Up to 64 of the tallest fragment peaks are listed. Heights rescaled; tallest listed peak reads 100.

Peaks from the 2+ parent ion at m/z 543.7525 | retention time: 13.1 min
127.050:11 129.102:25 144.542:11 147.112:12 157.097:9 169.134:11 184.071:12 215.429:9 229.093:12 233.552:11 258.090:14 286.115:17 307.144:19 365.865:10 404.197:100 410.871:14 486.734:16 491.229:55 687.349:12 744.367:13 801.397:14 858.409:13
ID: GGGGGGGPVSPC[Carbamidomethyl]K
ID confidence: high
Modifications: carbamidomethylation on C12
Molecular formula: C43H71N15O16S
Monoisotopic mass: 1085.4924 Da
Mass error: -1.8 ppm
Matched intensity: 77%
Backbone bonds with an ion: 9 of 12
Protein: Probable spore coat protein DDB_G0283555 (DDB_G0283555, Q54QX2)
Position in protein: 150-162
Taxon: Dictyostelium discoideum
Neutral mass: 1085.490 Da
Residues the ladder does not order: P8-V9
Peak assignments: y_3 (404.197); y_4 (491.229); y_1-18 (129.102); y_2 (307.144); b_5 (286.115); y_11^2+ (486.734); y_8 (801.397); internal-PC[Carbamidomethyl] (258.090); y_7 (744.367); y_9 (858.409); b_4 (229.093); y_6 (687.349); y_1 (147.112)

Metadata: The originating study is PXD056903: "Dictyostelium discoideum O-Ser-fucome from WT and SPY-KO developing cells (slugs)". Organism(s): Dictyostelium discoideum. Conditions of this sample: strain: AX3; genotype: wild type; treatment: immunoprecipitation with anti-O-Ser-fucose antibody; extract: anti-FOS immunoprecipitate. Cleaved with trypsin. The mass spectrometer used was Q Exactive Plus, with HCD as the fragmentation method.